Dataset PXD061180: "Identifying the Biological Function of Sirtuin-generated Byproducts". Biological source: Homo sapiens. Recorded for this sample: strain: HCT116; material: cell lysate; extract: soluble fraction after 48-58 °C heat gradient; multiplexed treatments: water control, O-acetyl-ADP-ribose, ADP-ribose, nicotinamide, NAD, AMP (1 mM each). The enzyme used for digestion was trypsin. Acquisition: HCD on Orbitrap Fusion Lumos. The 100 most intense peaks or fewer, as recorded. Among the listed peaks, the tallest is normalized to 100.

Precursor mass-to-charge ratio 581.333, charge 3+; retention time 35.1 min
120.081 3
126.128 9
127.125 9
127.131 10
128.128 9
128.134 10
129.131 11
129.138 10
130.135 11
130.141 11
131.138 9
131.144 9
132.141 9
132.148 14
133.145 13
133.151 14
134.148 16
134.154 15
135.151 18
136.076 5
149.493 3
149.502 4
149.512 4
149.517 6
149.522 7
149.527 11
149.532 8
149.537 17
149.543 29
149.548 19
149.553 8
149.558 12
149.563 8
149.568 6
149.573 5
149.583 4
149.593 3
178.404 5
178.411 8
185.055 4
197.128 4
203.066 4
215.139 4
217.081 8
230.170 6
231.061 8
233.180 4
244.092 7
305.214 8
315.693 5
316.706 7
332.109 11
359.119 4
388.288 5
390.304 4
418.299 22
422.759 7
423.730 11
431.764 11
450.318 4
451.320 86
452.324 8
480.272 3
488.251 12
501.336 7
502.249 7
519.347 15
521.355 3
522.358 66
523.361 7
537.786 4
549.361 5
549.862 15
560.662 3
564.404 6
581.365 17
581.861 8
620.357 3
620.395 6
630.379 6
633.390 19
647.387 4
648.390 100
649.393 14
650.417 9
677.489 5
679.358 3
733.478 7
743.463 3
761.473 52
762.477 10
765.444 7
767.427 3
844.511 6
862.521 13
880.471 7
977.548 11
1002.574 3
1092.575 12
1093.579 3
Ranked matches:
  (tmtpro)-LTELTDDQAK(tmtpro) (confidence 99%)
Calculated mass: 1740.9755 Da; Share of listed intensity explained: 69%; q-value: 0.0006; Source protein: S-adenosylhomocysteine hydrolase-like protein 1 (AHCYL1, O43865); Residues: 504-513; Taxon: Homo sapiens; Measured neutral mass: 1740.977 Da; Stretches of unproven order: none
Fragment annotation: 648.390 [b3+]; 451.320 [y1+]; 522.358 [y2+]; 761.473 [b4+]; 418.299 [b1+]; 633.390 [y3-NH3+]; 135.151 [tag reporter]; 134.148 [tag reporter]; 519.347 [b2+]; 134.154 [tag reporter]; 132.148 [tag reporter]; 133.151 [tag reporter]; 649.393 [b3+ 13C]; 862.521 [b5+]; 133.145 [tag reporter]; 1092.575 [b7+]; 129.131 [tag reporter]; 332.109 [internal-TDD]; 977.548 [b6+]; 130.135 [tag reporter]; 130.141 [tag reporter]; 129.138 [tag reporter]; 762.477 [b4+ 13C]; 127.131 [tag reporter]; 128.134 [tag reporter]; 131.144 [tag reporter]; 132.141 [tag reporter]; 128.128 [tag reporter]; 650.417 [y3+]; 127.125 [tag reporter]; 131.138 [tag reporter]; 126.128 [tag reporter]; 217.081 [internal-TD]; 305.214 [whole tag]; 452.324 [y1+ 13C]; 231.061 [internal-DD]; 523.361 [y2+ 13C]; 733.478 [a4+]; 501.336 [b2-H2O+]; 765.444 [y4+]; 880.471 [y5+]; 244.092 [internal-DQ]; 620.395 [a3+]; 630.379 [b3-H2O+]; 844.511 [b5-H2O+]; 203.066 [internal-DD-CO]; 215.139 [internal-LT]; 390.304 [a1+]; 197.128 [internal-LT-H2O]; 359.119 [internal-DDQ]; 1093.579 [b7+ 13C]; 743.463 [b4-H2O+]